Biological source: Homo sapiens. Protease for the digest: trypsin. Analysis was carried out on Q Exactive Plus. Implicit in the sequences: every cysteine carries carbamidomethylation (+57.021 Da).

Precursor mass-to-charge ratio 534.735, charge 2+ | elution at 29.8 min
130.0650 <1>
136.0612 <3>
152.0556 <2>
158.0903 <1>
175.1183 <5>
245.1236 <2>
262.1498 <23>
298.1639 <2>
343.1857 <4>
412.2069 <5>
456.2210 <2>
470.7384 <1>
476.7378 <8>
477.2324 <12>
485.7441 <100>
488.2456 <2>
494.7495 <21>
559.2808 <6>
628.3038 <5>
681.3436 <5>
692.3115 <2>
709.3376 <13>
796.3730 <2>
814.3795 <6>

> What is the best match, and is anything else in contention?
- RWS(+79.97)APESR: 99%

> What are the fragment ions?
- 175.1183: y1 +R
- 262.1498: y2 +S
- 488.2456: y4 +PE
- 559.2808: y5 +A
- 343.1857: b2 +RW
- 158.0903: y1-NH3
- 245.1236: y2-NH3
- 628.3038: y6-H3PO4
- 814.3795: y7-H3PO4
- 412.2069: b3-H3PO4
- 709.3376: b6-H3PO4
- 796.3730: b7-H3PO4
- 485.7441: parent-H3PO4++

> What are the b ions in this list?
b2.